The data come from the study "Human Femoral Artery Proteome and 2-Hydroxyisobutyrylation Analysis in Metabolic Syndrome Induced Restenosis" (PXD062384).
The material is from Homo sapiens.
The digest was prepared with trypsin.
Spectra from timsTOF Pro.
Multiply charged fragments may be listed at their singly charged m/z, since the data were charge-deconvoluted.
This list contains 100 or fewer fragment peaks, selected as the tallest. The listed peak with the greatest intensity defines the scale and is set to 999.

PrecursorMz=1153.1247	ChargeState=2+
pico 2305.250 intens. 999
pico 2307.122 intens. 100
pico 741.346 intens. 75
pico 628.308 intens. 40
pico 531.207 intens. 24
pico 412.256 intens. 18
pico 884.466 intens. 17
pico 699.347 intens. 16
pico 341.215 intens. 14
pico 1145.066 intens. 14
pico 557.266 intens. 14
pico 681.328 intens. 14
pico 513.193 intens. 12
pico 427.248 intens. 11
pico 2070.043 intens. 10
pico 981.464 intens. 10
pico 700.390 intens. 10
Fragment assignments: 2305.250 (precursor) | 628.308 (b6) | 412.256 (y4) | 884.466 (b9) | 699.347 (b7) | 341.215 (y3) | 681.328 (b7-H2O)
Sequence: AAVAWEAGKPLSIEEIEVAPPK
P(correct): 60%
Observed mass: 2304.235 Da